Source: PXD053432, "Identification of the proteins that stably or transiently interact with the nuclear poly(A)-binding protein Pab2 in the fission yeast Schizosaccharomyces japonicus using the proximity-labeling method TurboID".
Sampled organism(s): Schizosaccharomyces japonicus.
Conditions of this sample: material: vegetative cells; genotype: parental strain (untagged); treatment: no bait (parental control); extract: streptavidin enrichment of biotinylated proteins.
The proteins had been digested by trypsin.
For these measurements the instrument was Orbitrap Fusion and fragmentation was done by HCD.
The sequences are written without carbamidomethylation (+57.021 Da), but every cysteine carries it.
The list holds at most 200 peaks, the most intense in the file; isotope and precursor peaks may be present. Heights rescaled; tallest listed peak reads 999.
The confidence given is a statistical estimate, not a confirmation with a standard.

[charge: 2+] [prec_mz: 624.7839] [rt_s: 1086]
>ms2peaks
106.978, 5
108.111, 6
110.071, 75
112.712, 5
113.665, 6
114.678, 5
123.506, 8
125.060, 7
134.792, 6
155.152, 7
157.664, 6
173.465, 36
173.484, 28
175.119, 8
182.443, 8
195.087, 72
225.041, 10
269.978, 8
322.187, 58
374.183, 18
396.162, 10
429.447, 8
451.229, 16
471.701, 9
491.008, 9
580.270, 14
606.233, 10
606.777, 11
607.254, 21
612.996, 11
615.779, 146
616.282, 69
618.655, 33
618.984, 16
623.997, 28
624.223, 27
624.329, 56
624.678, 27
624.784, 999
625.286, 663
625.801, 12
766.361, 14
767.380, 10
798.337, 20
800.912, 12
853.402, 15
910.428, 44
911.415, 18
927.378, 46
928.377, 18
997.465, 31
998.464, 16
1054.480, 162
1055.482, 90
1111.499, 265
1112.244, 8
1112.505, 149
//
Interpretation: HGGSGSSVEEFR
Probability correct: 99%
PTMs: none
Molecular formula: C51H77N17O20
Calculated monoisotopic mass: 1247.5531 Da
Precursor error: +0.1 ppm
Explained intensity: 85%
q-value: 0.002
Precursor neutral mass: 1247.553 Da
Termini: one end was not made by the enzyme
Marked peaks:
mz,ion
110.071,imm. H
175.119,y1
195.087,b2
322.187,y2
396.162,b5
451.229,y3
580.270,y4
615.779,p-H2O++
616.282,p-H2O++ iso1
624.784,p++
625.286,p++ iso1
798.337,b9
853.402,y7
910.428,y8
927.378,b10
928.377,b10 iso1
997.465,y9
998.464,y9 iso1
1054.480,y10
1055.482,y10 iso1
1111.499,y11
1112.505,y11 iso1